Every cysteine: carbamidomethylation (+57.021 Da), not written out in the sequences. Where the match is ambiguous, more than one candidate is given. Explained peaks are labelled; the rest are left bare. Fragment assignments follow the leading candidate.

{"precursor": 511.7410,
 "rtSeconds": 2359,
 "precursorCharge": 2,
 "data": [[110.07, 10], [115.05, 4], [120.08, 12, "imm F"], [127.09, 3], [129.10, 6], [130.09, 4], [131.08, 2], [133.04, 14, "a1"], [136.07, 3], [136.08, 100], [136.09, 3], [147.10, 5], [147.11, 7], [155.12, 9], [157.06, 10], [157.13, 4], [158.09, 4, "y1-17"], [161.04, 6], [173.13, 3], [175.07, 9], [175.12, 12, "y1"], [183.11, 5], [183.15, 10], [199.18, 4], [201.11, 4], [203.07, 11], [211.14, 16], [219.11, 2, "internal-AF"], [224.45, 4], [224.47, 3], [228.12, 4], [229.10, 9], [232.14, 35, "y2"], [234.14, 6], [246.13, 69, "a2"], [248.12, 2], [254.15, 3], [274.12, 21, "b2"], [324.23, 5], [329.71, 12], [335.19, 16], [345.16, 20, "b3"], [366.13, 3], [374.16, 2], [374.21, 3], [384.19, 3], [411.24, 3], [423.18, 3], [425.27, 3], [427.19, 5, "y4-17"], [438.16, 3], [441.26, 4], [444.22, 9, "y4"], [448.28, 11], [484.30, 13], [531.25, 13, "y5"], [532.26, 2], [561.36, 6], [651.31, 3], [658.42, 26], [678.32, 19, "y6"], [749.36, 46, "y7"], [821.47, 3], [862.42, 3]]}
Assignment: CLAFSPDGR - 99%
Elemental formula: C43H67N13O14S | Calculated mass: 1021.4651 Da | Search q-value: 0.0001 | Precursor neutral mass: 1021.467 Da | Residues the ladder does not order: C1-L2, P6-D7
Likely also present: SDYPIITSK (2+), giving y1 147.11, b2 203.07, y2 234.14, y3 335.19, b3 366.13, y4 448.28, y5 561.36, y6 658.42

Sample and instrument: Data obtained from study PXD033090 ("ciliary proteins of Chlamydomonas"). The sample was sourced from Chlamydomonas reinhardtii. Protease for the digest: trypsin. Spectra from Q Exactive HF, fragmentation method HCD.